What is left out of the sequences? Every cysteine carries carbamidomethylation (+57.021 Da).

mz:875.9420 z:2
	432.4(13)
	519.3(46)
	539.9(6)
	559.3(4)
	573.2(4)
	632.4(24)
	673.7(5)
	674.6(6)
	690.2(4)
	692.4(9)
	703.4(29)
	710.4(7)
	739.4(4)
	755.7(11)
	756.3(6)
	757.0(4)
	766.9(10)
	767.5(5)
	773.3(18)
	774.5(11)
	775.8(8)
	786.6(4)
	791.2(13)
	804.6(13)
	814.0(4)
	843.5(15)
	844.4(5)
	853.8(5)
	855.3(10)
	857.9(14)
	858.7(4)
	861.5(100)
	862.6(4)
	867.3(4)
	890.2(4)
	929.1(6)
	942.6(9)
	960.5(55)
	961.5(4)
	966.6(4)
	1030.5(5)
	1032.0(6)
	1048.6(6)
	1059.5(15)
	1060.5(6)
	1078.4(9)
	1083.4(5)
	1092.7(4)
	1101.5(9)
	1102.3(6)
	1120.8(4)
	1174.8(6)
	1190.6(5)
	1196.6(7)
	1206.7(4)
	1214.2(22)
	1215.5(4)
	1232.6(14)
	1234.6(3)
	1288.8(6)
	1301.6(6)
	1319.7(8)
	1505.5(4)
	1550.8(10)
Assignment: TVDFNDVVGTALSWAR
Estimated confidence: 99%
Molecular formula: C78H119N21O25
Calculated monoisotopic mass: 1749.8686 Da
Precursor mass error: +0.5 ppm
Explained intensity: 68%
Backbone bonds with an ion: 10 of 15
Ions assigned: 432.4 y3; 519.3 y4; 559.3 b5-H2O; 632.4 y5; 692.4 b6; 703.4 y6; 773.3 b7-H2O; 774.5 b7-H2O isotope; 775.8 y14++; 791.2 b7; 804.6 y7; 843.5 y8-H2O; 861.5 y8; 862.6 y8 isotope; 942.6 y9-H2O; 960.5 y9; 961.5 y9 isotope; 1030.5 b10-H2O; 1048.6 b10; 1059.5 y10; 1060.5 y10 isotope; 1101.5 b11-H2O; 1102.3 b11-H2O isotope; 1215.5 b12-NH3; 1232.6 b12; 1288.8 y12; 1319.7 b13; 1550.8 y14

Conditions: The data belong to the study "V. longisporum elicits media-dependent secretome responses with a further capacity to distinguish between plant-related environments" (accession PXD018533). The sample material stems from Verticillium longisporum. The sample: strain: Vl43; material: culture supernatant (exoproteome); medium: simulated xylem medium; time: 4 days in test medium after 4 days pre-culture. The digestion used trypsin. Measured on LTQ Orbitrap Velos (CID). MS2 resolution: low (0.5 m/z tolerance).